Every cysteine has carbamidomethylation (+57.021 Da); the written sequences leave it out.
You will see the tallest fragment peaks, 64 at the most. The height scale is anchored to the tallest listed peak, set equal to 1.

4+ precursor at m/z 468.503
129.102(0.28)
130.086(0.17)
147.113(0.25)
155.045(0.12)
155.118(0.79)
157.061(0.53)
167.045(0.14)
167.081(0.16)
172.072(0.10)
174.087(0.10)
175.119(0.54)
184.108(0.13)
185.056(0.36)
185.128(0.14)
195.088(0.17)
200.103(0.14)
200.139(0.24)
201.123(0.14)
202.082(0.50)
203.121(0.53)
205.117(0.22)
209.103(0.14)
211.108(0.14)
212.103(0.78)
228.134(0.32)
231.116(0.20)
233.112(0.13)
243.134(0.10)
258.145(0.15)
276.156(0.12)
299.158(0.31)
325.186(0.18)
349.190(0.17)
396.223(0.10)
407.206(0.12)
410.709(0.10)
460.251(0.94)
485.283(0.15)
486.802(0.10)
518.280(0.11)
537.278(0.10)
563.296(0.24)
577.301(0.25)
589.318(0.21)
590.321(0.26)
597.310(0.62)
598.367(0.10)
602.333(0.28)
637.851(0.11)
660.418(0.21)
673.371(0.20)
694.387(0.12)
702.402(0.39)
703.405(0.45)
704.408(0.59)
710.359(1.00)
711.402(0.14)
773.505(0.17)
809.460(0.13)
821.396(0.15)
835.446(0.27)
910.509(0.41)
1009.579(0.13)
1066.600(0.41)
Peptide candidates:
#1 SNPNIAAHGVTVLHGLDR: 99%
Mods: none
Formula: C80H131N27O25
Cleavages seen: 10 of 17
Protein: Hemoglobin beta embryonic-2 (LOC127373149, A0A1L6V011)
Location: 57-74
Organism: Dicentrarchus labrax
Neutral mass: 1869.983 Da
Interpreted peaks:
460.251: y4
175.119: y1
202.082: b2
1066.600: y10
910.509: y8
185.056: b2-NH3
299.158: y5²⁺
602.333: y11²⁺
673.371: y13²⁺
325.186: PNI internal
258.145: GVT internal
809.460: y7
1009.579: y9
637.851: b13²⁺
174.087: a2
396.223: PNIA internal

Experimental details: Sample from Dicentrarchus labrax. Conditions of this sample: material: liver; time: 85 days of feeding. The protease used was trypsin. Acquired on Q Exactive.